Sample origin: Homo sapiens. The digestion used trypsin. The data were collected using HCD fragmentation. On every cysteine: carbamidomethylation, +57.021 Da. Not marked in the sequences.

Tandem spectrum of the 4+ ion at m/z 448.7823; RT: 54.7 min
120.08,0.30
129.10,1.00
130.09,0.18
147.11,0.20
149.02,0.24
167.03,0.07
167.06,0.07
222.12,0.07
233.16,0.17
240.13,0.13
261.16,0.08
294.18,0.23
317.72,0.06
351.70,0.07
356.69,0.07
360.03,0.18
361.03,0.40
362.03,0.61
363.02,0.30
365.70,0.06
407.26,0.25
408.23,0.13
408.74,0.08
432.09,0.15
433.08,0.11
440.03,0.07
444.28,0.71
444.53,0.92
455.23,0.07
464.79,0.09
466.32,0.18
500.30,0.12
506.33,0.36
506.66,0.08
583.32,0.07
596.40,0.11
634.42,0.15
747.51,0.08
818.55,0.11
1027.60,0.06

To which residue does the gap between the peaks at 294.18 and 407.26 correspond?
The separation is 113.08, consistent with leucine or isoleucine (L/I) at residue mass 113.08.

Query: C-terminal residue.
Residue: lysine (K).

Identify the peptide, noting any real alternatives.
EKQSKFILALKVLFK
Confidence: high, 99%

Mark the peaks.
129.10 is y1-H2O, 444.53 is parent-NH3^4, 444.28 is parent-H2O^4, 506.33 is y4, 120.08 is imm(F), 407.26 is y3, 294.18 is y2, 147.11 is y1, 466.32 is y8^2, 130.09 is y1-NH3, 233.16 is int. FI-CO, 634.42 is y5, 240.13 is b2-H2O, 818.55 is y7, 596.40 is y10^2, 261.16 is int. FI, 747.51 is y6, 583.32 is b5-H2O, 455.23 is b4-H2O, 317.72 is y5^2, 1027.60 is b9-H2O, 365.70 is b6-H2O^2

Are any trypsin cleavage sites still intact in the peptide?
Yes; the enzyme missed 3, after K2, K5 and K11.

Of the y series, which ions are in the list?
y1, y2, y3, y4, y5, y6, y7, y8 and y10.

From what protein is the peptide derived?
Aurora kinase A (AURKA, O14965), residues 152 to 166.